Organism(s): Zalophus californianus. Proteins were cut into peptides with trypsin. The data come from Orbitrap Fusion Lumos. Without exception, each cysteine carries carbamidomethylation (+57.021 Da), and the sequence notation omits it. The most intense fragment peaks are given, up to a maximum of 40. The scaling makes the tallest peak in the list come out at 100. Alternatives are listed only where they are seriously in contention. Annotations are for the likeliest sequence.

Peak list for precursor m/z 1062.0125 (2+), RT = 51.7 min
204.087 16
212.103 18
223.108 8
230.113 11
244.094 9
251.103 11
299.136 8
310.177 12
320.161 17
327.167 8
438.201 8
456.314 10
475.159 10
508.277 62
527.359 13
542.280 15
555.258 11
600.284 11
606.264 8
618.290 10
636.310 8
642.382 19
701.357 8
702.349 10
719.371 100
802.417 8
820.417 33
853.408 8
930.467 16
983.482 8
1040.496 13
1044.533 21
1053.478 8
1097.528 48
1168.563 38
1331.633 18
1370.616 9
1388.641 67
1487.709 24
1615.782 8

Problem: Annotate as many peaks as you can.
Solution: y2 +YK = 310.177 | y4 +PT = 508.277 | y6 +PN = 719.371 | y7 +T = 820.417 | y8 +Y = 983.482 | y9 +G = 1040.496 | y10 +G = 1097.528 | y11 +A = 1168.563 | y12 +Y = 1331.633 | y13 +G = 1388.641 | y14 +V = 1487.709 | y15 +Q = 1615.782 | b3 +GVY = 320.161 | b6 +STQ = 636.310 | y6-H2O = 701.357 | y6-NH3 = 702.349 | y7-H2O = 802.417 | y13-H2O = 1370.616 | b6-H2O = 618.290 | parent-NH3²⁺ = 1053.478 | internal PN = 212.103 | internal YS-CO = 223.108 | internal TQ = 230.113 | internal YS = 251.103

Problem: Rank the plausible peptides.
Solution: GVYSTQVGYAGGYTPNPTYK
ID confidence: secure